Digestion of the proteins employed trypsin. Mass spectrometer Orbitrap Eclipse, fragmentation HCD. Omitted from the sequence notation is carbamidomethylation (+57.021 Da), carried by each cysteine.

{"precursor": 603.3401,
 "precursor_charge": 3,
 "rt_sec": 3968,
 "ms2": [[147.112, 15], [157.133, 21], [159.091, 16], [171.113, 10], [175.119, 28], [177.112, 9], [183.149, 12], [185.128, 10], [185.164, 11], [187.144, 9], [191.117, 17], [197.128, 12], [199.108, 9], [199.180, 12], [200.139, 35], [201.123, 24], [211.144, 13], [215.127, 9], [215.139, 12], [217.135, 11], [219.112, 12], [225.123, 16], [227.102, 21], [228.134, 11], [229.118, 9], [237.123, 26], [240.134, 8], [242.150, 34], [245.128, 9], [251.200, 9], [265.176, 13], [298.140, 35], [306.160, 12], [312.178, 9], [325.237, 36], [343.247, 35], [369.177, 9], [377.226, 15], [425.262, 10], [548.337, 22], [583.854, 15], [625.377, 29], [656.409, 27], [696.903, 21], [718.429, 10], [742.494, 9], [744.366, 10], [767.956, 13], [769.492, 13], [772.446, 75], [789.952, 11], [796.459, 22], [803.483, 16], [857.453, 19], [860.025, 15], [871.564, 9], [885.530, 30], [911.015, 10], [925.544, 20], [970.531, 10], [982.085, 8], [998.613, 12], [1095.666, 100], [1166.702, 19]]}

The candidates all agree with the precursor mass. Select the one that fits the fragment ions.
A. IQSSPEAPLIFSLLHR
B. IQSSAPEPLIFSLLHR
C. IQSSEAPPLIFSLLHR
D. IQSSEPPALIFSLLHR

IQSSPEAPLIFSLLHR, choice A.

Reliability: 99%
Fragment ions:
| m/z | ion |
|---|---|
| 175.12 | y1 |
| 225.12 | b2-NH3 |
| 242.15 | b2 |
| 298.14 | int(PEA) |
| 312.18 | y2 |
| 425.26 | y3 |
| 548.34 | y9++ |
| 583.85 | y10++ |
| 625.38 | y5 |
| 696.90 | y12++ |
| 772.45 | y6 |
| 885.53 | y7 |
| 998.61 | y8 |
| 1095.67 | y9 |
| 1166.70 | y10 |